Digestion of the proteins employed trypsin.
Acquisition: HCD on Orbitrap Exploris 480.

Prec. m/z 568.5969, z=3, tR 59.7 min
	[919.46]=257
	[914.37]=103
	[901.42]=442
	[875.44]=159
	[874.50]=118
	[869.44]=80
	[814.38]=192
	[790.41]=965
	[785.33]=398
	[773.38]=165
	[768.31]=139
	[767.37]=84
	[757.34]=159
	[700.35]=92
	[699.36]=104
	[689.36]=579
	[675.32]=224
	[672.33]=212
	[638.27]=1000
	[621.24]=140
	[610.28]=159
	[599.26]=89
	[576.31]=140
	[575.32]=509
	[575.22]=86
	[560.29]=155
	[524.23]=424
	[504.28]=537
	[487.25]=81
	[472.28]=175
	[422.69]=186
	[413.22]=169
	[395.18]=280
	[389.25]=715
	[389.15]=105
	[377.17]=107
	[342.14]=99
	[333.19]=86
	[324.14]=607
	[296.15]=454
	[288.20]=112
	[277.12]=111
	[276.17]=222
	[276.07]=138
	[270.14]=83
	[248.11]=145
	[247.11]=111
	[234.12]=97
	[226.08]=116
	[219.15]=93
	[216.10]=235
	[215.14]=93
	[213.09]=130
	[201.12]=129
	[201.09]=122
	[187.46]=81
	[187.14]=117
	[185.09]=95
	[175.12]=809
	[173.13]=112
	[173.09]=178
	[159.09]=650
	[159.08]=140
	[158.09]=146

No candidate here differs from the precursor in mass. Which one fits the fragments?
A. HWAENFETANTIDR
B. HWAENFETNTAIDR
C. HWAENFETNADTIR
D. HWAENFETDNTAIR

HWAENFETNADTIR, listed as C.

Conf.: high, 99%
Ions assigned: 638.27 = b5+ | 790.41 = y7+ | 175.12 = y1+ | 389.25 = y3+ | 159.09 = immonium W | 324.14 = b2+ | 689.36 = y6+ | 504.28 = y4+ | 575.32 = y5+ | 296.15 = a2+ | 901.42 = y8-H2O+ | 524.23 = b4+ | 785.33 = b6+ | 395.18 = b3+ | 919.46 = y8+ | 216.10 = int(TN) | 672.33 = y6-NH3+ | 173.09 = int(AE-CO) | 773.38 = y7-NH3+ | 757.34 = a6+ | 158.09 = y1-NH3+ | 621.24 = b5-NH3+ | 768.31 = b6-NH3+ | 201.09 = int(AE) | 187.14 = int(TI-CO) | 288.20 = y2+ | 277.12 = int(FE) | 377.17 = b3-H2O+ | 914.37 = b7+ | 215.14 = int(TI) | 487.25 = y4-NH3+